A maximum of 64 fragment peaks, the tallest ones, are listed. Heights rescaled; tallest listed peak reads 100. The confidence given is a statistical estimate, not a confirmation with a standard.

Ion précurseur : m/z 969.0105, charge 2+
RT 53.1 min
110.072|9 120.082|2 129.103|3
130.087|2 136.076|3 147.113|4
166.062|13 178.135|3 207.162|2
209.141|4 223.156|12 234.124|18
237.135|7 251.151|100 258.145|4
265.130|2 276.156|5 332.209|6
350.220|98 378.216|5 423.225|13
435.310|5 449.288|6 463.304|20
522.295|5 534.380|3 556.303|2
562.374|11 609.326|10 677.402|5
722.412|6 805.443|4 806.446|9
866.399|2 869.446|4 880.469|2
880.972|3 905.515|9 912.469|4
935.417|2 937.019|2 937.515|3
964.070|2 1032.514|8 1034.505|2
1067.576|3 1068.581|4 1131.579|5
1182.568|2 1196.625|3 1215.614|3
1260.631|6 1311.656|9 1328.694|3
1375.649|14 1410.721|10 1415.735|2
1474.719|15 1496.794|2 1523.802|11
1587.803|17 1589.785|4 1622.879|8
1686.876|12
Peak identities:
y1: 147.113
y2: 276.156
y3: 423.225
y4: 522.295
y5: 609.326
y6: 722.412
y7: 869.446
y8: 1032.514
y9: 1131.579
y10: 1260.631
y11: 1375.649
y12: 1474.719
y13: 1587.803
y14: 1686.876
y15 2+: 912.469
b2: 251.151
b3: 350.220
b4: 463.304
b5: 562.374
b6: 677.402
b7: 806.446
b8: 905.515
b9: 1068.581
b10: 1215.614
b11: 1328.694
b12: 1415.735
y1-H2O: 129.103
y1-NH3: 130.087
y2-H2O: 258.145
y7-CH4SO: 805.443
y9-CH4SO: 1067.576
y10-CH4SO: 1196.625
y11-CH4SO: 1311.656
y12-CH4SO: 1410.721
y13-CH4SO: 1523.802
y14-CH4SO: 1622.879
y15-CH4SO 2+: 880.469
b3-H2O: 332.209
b13-H2O: 1496.794
a2: 223.156
a4: 435.310
a5: 534.380
int(HV-CO): 209.141
int(HV): 237.135
int(HVIV): 449.288
imm(H): 110.072
imm(F): 120.082
imm(Y): 136.076
y15-CH4SO 2+ 13C: 880.972
Assignment: LHVIVDEVYM(ox)LSVFEK (99%)
Modifications: oxidation on M10
Monoisotopic mass: 1936.0016 Da
Precursor mass error: +2.5 ppm
Cleavages seen: 15 of 15
Protein: 1-aminocyclopropane-1-carboxylate synthase-like protein 1 (ACCS, Q96QU6)
Protein positions: 281-296
Observed mass: 1936.006 Da
Order taken from the database: none

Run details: In terms of species, the sample is from Homo sapiens. The peptides result from digestion with trypsin. MS/MS fragmentation: HCD.